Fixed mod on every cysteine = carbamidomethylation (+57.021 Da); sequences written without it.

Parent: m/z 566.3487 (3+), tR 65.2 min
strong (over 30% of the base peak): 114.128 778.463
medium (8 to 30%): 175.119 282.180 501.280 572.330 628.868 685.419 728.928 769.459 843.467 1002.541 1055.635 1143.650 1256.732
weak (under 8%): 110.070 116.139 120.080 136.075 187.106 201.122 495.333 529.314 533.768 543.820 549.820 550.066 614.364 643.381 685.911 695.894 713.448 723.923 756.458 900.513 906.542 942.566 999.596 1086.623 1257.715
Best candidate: (me2)-LVSLIGSK(me2)TQIPTQR, probable, 90%
Elemental formula: C76H137N21O22 | Precursor mass error: -0.3 ppm | Observed mass: 1696.024 Da
Interpreted peaks: [(114.128, "a1"), (778.463, "y14^2"), (175.119, "y1"), (728.928, "y13^2"), (1143.650, "y10"), (501.280, "y4"), (843.467, "y7"), (628.868, "y11^2"), (572.330, "y10^2"), (769.459, "y14-H2O^2"), (685.419, "y12^2"), (1256.732, "y11"), (543.820, "y9^2"), (1086.623, "y9"), (201.122, "int(SL)"), (999.596, "y8"), (614.364, "y5"), (187.106, "int(VS)")]

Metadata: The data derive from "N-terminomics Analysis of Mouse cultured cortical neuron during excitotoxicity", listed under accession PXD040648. Species sampled: Mus musculus. Sample conditions: strain: C57BL/6; material: primary cortical neurons (embryonic, 7 days in vitro); medium: neurobasal medium with B27; extract: N-terminal peptide enrichment (TAILS); fraction: fraction 2. Enzyme used for proteolysis: trypsin. Setup: LTQ Orbitrap, HCD.